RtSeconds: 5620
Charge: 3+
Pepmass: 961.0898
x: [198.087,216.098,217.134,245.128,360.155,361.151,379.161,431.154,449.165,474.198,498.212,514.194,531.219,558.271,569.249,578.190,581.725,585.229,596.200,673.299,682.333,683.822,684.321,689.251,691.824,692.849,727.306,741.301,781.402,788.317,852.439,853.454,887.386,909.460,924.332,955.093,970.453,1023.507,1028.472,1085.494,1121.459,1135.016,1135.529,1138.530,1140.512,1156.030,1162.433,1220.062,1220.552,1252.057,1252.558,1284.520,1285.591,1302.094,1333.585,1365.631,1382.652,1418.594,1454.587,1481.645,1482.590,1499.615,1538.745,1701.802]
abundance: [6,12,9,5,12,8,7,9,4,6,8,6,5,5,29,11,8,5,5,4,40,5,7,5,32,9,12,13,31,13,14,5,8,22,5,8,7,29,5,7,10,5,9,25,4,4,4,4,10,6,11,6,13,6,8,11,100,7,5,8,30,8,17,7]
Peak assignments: y3 = 498.21, y4 = 569.25, y5 = 682.33, y6 = 781.40, y7 = 852.44, y8 = 909.46, y9 = 1023.51, y10 = 1138.53, y11 = 1285.59, y12 = 1382.65, y12++ = 691.82, y14 = 1538.75, y15 = 1701.80, y17++ = 970.45, y19++ = 1085.49, y20++ = 1135.02, y22++ = 1252.06, y23++ = 1333.59, b2 = 216.10, b3 = 379.16, b13 = 1499.62, y12-NH3 = 1365.63, y22-CH4SO++ = 1220.06, b2-H2O = 198.09, b3-H2O = 361.15, b4-NH3 = 449.17, b5-NH3 = 596.20, b8-H2O = 924.33, b10-H2O++ = 581.73, b13-NH3 = 1482.59, b13-H2O++ = 741.30, precursor-H2O+++ = 955.09, internal PF-CO = 217.13, internal PF = 245.13, internal PFD = 360.16, internal PFDN = 474.20, internal PFDNG = 531.22, y22++ isotope = 1252.56
Suggested sequence: QSYSM(ox)VDDTHYGVPFDNGAVIAC(cam)YR
Match confidence: 0.99
Other candidates: none
Chemical formula: C125H181N33O42S2; Matched intensity: 76%; Bonds covered: 17 of 24; Residues whose order the peaks leave open: Q1-S2, S4-M5, T9-H10, G12-V13, C23-R25

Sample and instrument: Digestion enzyme: trypsin.